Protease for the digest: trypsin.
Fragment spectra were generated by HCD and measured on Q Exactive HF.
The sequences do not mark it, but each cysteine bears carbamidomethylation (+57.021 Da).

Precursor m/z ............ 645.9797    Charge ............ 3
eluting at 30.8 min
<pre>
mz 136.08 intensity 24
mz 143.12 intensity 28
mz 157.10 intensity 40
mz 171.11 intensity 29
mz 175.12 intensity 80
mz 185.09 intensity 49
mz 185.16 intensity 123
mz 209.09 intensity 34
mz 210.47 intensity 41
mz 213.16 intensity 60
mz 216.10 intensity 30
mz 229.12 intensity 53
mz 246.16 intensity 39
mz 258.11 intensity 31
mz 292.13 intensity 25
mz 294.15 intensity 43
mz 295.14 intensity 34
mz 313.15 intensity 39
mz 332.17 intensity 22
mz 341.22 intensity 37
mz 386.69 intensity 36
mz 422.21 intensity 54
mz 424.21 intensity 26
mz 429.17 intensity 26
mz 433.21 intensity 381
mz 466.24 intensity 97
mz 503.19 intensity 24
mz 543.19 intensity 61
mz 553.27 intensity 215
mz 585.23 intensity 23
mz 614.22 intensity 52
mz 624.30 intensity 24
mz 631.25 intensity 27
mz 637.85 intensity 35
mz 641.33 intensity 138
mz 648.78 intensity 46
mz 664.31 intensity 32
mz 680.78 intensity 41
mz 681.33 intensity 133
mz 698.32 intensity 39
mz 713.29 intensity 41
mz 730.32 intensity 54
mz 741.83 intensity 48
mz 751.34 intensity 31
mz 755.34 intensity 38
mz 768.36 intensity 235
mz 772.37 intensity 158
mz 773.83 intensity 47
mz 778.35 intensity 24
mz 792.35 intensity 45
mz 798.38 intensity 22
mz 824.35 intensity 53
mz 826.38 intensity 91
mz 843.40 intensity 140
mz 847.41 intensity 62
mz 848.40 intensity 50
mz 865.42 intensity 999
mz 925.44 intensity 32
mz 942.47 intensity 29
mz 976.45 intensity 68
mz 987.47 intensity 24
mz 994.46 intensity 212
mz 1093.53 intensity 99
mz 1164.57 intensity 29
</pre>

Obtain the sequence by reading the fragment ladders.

Precursor record: m/z 645.9797 | charge 3+ | neutral mass 1934.917 Da.

Start at 19.018 (water plus a proton) and follow the y series from the C-terminus:
y1 175.12: +156.10 = R
y2 246.16: +71.04 = A
y4 466.24: +220.08 = a gap consistent with G + Y
y5 553.27: +87.03 = S
y6 681.33: +128.06 = Q
y7 768.36: +87.03 = S
y8 865.42: +97.06 = P
y9 994.46: +129.04 = E
y10 1093.53: +99.07 = V
y11 1164.57: +71.04 = A
MH+ minus the last y ion: 771.35 = a gap of unknown composition

Reading the b ions from the N-terminus, with a proton (1.007) as the start:
b2 213.16: +212.15 = a gap consistent with L/I + V
b3 341.22: +128.06 = Q
b ion 641.33: +300.11 = a gap consistent with H + Y, or N + W
b ion 772.37: +131.04 = M
b ion 843.40: +71.03 = A
b ion 942.47: +99.07 = V

These singly charged ions give only part of the sequence: {212.15}Q{300.11}MAVEPSQS{220.08}AR.

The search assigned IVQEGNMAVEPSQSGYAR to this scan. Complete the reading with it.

212.15 Da is IV, whose residues add up to 212.152.
300.11 Da is EGN, whose residues add up to 300.107.
220.08 Da is GY, whose residues add up to 220.085.
Its calculated mass is 1934.916 Da, and the precursor gives 1934.917.

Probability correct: 99%
Fragment ions:
175.12 → y1 +R
246.16 → y2 +A
466.24 → y4 +GY
553.27 → y5 +S
681.33 → y6 +Q
768.36 → y7 +S
865.42 → y8 +P
433.21 → y8++
994.46 → y9 +E
1093.53 → y10 +V
1164.57 → y11 +A
213.16 → b2 +IV
341.22 → b3 +Q
641.33 → b6 +EGN
772.37 → b7 +M
843.40 → b8 +A
942.47 → b9 +V
664.31 → y6-NH3
332.17 → y6-H2O++
751.34 → y7-NH3
847.41 → y8-H2O
424.21 → y8-H2O++
976.45 → y9-H2O
624.30 → b6-NH3
755.34 → b7-NH3
826.38 → b8-NH3
925.44 → b9-NH3
185.16 → a2
143.12 → AV-CO internal
157.10 → PS-CO internal
171.11 → AV internal
185.09 → PS internal
216.10 → SQ internal
229.12 → VE internal
258.11 → QE internal
292.13 → GYA internal
295.14 → PSQ-H2O internal
313.15 → PSQ internal
429.17 → QEGN internal
136.08 → imm Y